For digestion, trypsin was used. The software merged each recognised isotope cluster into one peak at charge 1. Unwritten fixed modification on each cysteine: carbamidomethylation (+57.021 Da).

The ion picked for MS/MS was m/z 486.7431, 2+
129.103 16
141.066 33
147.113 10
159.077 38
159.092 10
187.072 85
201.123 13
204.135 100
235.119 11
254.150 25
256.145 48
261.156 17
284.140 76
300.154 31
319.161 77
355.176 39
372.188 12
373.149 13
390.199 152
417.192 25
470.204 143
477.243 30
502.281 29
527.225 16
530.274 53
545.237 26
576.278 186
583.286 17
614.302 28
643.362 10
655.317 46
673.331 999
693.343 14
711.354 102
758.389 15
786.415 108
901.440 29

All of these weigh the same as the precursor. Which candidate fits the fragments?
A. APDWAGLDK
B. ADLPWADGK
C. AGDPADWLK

Candidate B, ADLPWADGK.

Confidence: 0.99
Fragment annotation: 147.113 is y1, 204.135 is y2, 319.161 is y3, 390.199 is y4, 576.278 is y5, 673.331 is y6, 786.415 is y7, 901.440 is y8, 187.072 is b2, 300.154 is b3, 583.286 is b5, 129.103 is y1-H2O, 372.188 is y4-H2O, 655.317 is y6-H2O, 159.077 is a2, 256.145 is int(PW-CO), 284.140 is int(PW), 355.176 is int(PWA), 373.149 is int(WAD), 470.204 is int(PWAD), 527.225 is int(PWADG), 159.092 is imm W